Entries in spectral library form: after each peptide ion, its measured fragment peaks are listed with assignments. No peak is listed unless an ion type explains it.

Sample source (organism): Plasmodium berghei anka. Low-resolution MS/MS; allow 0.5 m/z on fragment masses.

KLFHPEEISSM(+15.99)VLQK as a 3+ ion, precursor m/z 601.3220
147.15 ... 386 y1
257.13 ... 432 y2-18
258.09 ... 575 y2-17
275.15 ... 338 y2
376.77 ... 324 b6(2+)
388.23 ... 372 y3
441.20 ... 501 b7(2+)
487.23 ... 300 y4
498.21 ... 293 a4 or b8(2+)
509.28 ... 283 b4-17
526.28 ... 999 b4
658.41 ... 295 b11(2+)
707.47 ... 248 y12(2+)
721.27 ... 379 y6
808.32 ... 875 y7
809.33 ... 236 y7 iso1
881.34 ... 522 b7
1050.40 ... 283 y9
1276.45 ... 397 y11
Certainty: 99%

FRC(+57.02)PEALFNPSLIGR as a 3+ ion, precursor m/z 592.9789
157.14 ... 76 y1-18
175.16 ... 105 y1
232.24 ... 119 y2
321.91 ... 360 y6(2+)
345.28 ... 174 y3
381.30 ... 116 b6(2+)
437.58 ... 85 b7(2+)
458.30 ... 176 y4
464.27 ... 74 b3
545.32 ... 291 y5
642.39 ... 999 y6
643.34 ... 224 y6 iso1
690.32 ... 199 b5
756.42 ... 350 y7
761.32 ... 483 b6
762.29 ... 125 b6 iso1
874.40 ... 597 b7
875.38 ... 188 b7 iso1
903.42 ... 179 y8
904.40 ... 74 y8 iso1
1021.45 ... 210 b8
1022.43 ... 81 b8 iso1
1135.51 ... 189 b9
1136.51 ... 79 b9 iso1
Certainty: 99%